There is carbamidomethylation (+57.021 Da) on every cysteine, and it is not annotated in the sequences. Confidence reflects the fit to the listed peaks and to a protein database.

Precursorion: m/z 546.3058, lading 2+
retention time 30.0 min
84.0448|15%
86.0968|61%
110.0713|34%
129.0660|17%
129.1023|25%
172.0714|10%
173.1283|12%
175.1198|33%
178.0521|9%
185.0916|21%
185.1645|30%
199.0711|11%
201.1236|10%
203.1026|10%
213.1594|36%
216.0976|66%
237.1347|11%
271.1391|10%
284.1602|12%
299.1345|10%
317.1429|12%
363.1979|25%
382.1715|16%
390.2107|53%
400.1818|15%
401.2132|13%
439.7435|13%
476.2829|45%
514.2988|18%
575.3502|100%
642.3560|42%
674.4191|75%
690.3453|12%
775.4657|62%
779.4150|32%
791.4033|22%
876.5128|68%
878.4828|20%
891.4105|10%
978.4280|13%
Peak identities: y1 +R 175.1198 | y3 +ST 363.1979 | y4 +L 476.2829 | y5 +V 575.3502 | y6 +V 674.4191 | y7 +T 775.4657 | y8 +T 876.5128 | b2 +TN 216.0976 | b3 +T 317.1429 | b2-NH3 199.0711 | b3-H2O 299.1345 | b4-H2O 400.1818 | internal TV-CO 173.1283 | internal TT-H2O 185.0916 | internal TV 201.1236 | internal TT 203.1026 | Imm-L/I 86.0968
Assignment: TNTTVVLSTR
Posterior probability: 0.99
Formula: C45H82N14O17
Theoretical neutral mass: 1090.5982 Da
Intensity explained: 57%
Backbone bonds with an ion: 7 of 9
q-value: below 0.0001
Protein match: Lrp/AsnC family transcriptional regulator (RAM_02580, A0A9R0NQZ2)
Position in protein: 130-139
Taxon: Amycolatopsis mediterranei
Observed mass: 1090.597 Da
Order not fixed by the main ion series: T1-N2, S8-T9
Probably co-isolated: VLVHQLPER (2+, m/z 545.82): b2 213.1594 | y3 401.2132 | y4 514.2988 | y5 642.3560 | y6 779.4150 | y7 878.4828

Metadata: Source organism: Amycolatopsis mediterranei S699. Experimental condition: material: cells. enzyme=trypsin. Acquisition was done on Q Exactive.